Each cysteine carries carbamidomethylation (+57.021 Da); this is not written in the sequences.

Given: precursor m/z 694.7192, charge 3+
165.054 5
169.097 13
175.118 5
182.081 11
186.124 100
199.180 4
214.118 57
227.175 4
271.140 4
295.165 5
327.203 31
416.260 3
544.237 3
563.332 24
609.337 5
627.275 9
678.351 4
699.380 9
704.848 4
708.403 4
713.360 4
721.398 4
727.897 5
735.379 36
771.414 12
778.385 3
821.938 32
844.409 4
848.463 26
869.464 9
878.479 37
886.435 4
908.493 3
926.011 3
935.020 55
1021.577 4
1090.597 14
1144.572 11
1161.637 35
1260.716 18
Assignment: NVLLTSGHVAK(gg)IGDFGLAR - 0.99
Modified residues: a diglycine remnant of ubiquitin on K11 | Calculated mass: 2081.1382 Da | Error: -1.2 ppm | From protein: Macrophage colony-stimulating factor 1 receptor (Csf1r, P09581) | Location: 781-799 | Species: Mus musculus | Order not shown by the fragments: N1-V2, G16-A18
Peak labels:
186.124 a2
214.118 b2
935.020 y17^2
878.479 y16^2
735.379 y7
1161.637 y10
821.938 y15^2
327.203 b3
848.463 y8
563.332 y5
1260.716 y11
1090.597 y9
771.414 y14^2
699.380 y12^2
869.464 y16-18^2
609.337 b11-17^2
175.118 y1
727.897 y13^2
227.175 int(LL)
199.180 int(LL-28)
678.351 y6
416.260 y4
926.011 y17-18^2

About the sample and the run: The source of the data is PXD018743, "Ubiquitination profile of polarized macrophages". Source species: Mus musculus. Recorded for this sample: material: macrophages; treatment: lipopolysaccharide; extract: K-ε-GG ubiquitin remnant peptide enrichment. The proteins had been digested by trypsin. Data were collected with HCD fragmentation on Q Exactive.